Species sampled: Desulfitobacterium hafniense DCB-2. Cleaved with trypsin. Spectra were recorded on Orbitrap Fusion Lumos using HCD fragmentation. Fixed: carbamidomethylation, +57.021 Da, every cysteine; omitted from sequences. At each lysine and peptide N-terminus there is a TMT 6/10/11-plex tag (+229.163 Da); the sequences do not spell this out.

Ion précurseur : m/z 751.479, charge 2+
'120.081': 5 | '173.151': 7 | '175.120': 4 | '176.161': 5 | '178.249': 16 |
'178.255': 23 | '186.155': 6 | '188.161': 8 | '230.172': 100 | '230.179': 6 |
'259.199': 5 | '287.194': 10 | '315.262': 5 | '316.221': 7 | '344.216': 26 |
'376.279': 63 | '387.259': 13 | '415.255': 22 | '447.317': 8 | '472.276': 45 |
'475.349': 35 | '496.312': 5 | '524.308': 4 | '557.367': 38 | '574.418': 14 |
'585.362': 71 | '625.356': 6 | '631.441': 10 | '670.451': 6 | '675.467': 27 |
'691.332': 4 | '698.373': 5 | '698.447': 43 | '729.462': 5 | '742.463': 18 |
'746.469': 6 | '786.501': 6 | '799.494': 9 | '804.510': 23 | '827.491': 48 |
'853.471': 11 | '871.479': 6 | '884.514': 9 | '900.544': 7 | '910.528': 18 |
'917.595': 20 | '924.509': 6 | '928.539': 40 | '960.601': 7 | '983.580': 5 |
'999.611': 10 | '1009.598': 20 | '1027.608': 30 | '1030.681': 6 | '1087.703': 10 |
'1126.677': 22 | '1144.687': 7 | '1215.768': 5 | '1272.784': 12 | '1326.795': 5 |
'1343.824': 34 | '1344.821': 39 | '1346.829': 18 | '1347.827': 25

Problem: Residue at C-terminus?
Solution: That is lysine (K).

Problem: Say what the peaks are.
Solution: y1 +K at 376.279 | y2 +V at 475.349 | y3 +V at 574.418 | y4 +T at 675.467 | y5 +E at 804.510 | y6 +I at 917.595 | y7 +L at 1030.681 | y8 +G at 1087.703 | y10 +GA at 1215.768 | b1 +G at 287.194 | b2 +G at 344.216 | b3 +A at 415.255 | b4 +G at 472.276 | b5 +L at 585.362 | b6 +I at 698.447 | b7 +E at 827.491 | b8 +T at 928.539 | b9 +V at 1027.608 | b10 +V at 1126.677 | y5-H2O at 786.501 | b8-H2O at 910.528 | b9-H2O at 1009.598 | a1 at 259.199 | a2 at 316.221 | a3 at 387.259 | a5 at 557.367 | a6 at 670.451 | a7 at 799.494 | a8 at 900.544 | a9 at 999.611 | intact tag at 230.172

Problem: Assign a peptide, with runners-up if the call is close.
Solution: {"GGAGLIETVVK": "firm, 99%"}